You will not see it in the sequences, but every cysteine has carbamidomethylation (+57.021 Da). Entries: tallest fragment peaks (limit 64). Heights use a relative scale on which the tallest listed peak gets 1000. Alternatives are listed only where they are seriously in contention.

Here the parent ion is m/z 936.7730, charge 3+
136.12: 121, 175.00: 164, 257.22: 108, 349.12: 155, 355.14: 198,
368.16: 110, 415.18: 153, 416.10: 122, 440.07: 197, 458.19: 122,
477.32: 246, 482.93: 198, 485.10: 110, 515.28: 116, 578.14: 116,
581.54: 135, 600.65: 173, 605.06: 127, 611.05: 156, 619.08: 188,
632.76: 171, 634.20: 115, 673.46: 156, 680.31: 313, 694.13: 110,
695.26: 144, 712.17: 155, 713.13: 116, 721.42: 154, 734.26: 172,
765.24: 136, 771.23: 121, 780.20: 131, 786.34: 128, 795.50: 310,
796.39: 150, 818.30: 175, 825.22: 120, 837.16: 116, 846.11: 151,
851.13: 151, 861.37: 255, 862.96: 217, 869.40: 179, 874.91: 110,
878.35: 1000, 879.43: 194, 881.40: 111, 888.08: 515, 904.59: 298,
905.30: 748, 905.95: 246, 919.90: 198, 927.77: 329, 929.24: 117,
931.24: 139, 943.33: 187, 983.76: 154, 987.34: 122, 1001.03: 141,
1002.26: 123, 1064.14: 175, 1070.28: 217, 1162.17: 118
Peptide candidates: {"TTTATTQEQEQPEQQTQPTTTETTK": "low"}
Observed mass: 2807.297 Da
Assigned peaks: y3 (349.12), y6 (680.31), y8 (878.35), y14^2 (795.50), y8-NH3 (861.37), b5-H2O (458.19), y8 13C (879.43)

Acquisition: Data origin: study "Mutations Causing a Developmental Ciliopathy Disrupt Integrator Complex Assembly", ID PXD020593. Species listed for the study: Drosophila melanogaster and Homo sapiens. Digestion enzyme: trypsin. Acquired on Orbitrap Fusion. The fragment scans are low resolution (about ±0.5 m/z).